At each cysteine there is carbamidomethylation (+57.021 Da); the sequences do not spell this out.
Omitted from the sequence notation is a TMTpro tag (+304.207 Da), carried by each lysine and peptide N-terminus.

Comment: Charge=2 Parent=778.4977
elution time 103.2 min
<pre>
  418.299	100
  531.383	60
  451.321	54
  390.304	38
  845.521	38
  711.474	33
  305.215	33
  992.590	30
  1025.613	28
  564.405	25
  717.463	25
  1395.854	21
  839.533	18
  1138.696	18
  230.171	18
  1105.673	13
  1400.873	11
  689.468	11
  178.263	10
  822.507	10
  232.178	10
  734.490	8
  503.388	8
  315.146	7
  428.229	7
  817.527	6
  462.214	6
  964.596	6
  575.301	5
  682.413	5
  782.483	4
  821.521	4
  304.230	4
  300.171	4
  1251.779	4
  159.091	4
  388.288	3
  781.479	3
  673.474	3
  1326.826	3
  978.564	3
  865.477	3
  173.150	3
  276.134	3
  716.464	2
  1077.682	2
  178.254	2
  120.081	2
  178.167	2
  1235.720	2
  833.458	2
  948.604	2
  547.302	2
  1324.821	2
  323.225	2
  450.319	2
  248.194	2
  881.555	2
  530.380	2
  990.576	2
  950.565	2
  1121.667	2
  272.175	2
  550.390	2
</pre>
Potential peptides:
1. IIWQFIK [0.98]
Chemical formula: C65[13C]14H124N12[15N]4O15
Theoretical neutral mass: 1554.9783 Da
Intensity explained: 81%
Cleavages seen: 6 of 6
Measured neutral mass: 1554.981 Da
Residues whose order the peaks leave open: none
Peak identities: y1 = 451.321, y2 = 564.405, y3 = 711.474, y4 = 839.533, y5 = 1025.613, y6 = 1138.696, b1 = 418.299, b2 = 531.383, b3 = 717.463, b4 = 845.521, b5 = 992.590, b6 = 1105.673, y4-H2O = 821.521, y4-NH3 = 822.507, y6-NH3 = 1121.667, a1 = 390.304, a2 = 503.388, a3 = 689.468, a4 = 817.527, a5 = 964.596, a6 = 1077.682, int IW-CO = 272.175, int QF = 276.134, int IW = 300.171, int WQ = 315.146, int IWQ = 428.229, int WQF = 462.214, int IWQF = 575.301, F immonium = 120.081, W immonium = 159.091, tag ion = 305.215

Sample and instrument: Sample origin: Mus musculus. Sample details: material: heart. The digestion used trypsin. Mass spectrometer Orbitrap Fusion Lumos, fragmentation HCD.